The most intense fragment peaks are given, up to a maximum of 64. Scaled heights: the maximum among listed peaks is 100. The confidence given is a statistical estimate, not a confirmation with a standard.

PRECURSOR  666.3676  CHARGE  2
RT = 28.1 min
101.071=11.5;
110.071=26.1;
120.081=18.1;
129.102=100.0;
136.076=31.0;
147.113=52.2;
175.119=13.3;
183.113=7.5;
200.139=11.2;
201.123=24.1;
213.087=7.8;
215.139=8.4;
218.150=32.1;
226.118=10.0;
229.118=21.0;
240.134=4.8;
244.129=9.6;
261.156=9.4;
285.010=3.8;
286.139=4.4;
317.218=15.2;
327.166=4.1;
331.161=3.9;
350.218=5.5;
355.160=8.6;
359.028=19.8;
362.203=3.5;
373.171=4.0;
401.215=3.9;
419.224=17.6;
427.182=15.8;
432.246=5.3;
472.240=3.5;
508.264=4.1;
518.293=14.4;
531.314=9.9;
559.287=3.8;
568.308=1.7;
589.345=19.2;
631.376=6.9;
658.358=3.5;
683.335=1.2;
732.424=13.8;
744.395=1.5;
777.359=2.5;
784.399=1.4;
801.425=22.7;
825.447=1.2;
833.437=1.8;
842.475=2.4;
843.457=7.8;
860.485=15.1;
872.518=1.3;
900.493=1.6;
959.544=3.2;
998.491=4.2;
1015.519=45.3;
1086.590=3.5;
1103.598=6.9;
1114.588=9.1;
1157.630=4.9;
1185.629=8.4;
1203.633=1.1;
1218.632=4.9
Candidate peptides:
* IDSGVQTIVGTNK	fairly high
PTMs: none
Error: +8.6 ppm
Observed mass: 1330.721 Da
Order not shown by the fragments: S3-G4
Assignments:
101.071=11.5 (imm Q);
110.071=26.1 (unknown);
120.081=18.1 (unknown);
129.102=100.0 (y1-H2O);
136.076=31.0 (unknown);
147.113=52.2 (y1);
175.119=13.3 (unknown);
183.113=7.5 (unknown);
200.139=11.2 (unknown);
201.123=24.1 (a2);
213.087=7.8 (unknown);
215.139=8.4 (unknown);
218.150=32.1 (unknown);
226.118=10.0 (unknown);
229.118=21.0 (b2);
240.134=4.8 (unknown);
244.129=9.6 (y2-NH3);
261.156=9.4 (y2);
285.010=3.8 (unknown);
286.139=4.4 (unknown);
317.218=15.2 (unknown);
327.166=4.1 (unknown);
331.161=3.9 (unknown);
350.218=5.5 (unknown);
355.160=8.6 (b4-H2O);
359.028=19.8 (unknown);
362.203=3.5 (y3);
373.171=4.0 (b4);
401.215=3.9 (y4-H2O);
419.224=17.6 (y4);
427.182=15.8 (unknown);
432.246=5.3 (unknown);
472.240=3.5 (b5);
508.264=4.1 (unknown);
518.293=14.4 (y5);
531.314=9.9 (unknown);
559.287=3.8 (unknown);
568.308=1.7 (unknown);
589.345=19.2 (unknown);
631.376=6.9 (y6);
658.358=3.5 (unknown);
683.335=1.2 (b7-H2O);
732.424=13.8 (y7);
744.395=1.5 (unknown);
777.359=2.5 (unknown);
784.399=1.4 (unknown);
801.425=22.7 (unknown);
825.447=1.2 (unknown);
833.437=1.8 (unknown);
842.475=2.4 (y8-H2O);
843.457=7.8 (y8-NH3);
860.485=15.1 (y8);
872.518=1.3 (unknown);
900.493=1.6 (unknown);
959.544=3.2 (y9);
998.491=4.2 (unknown);
1015.519=45.3 (unknown);
1086.590=3.5 (unknown);
1103.598=6.9 (y11);
1114.588=9.1 (unknown);
1157.630=4.9 (unknown);
1185.629=8.4 (unknown);
1203.633=1.1 (unknown);
1218.632=4.9 (y12)

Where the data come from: Protease: trypsin. The experiment used Q Exactive HF as its mass spectrometer.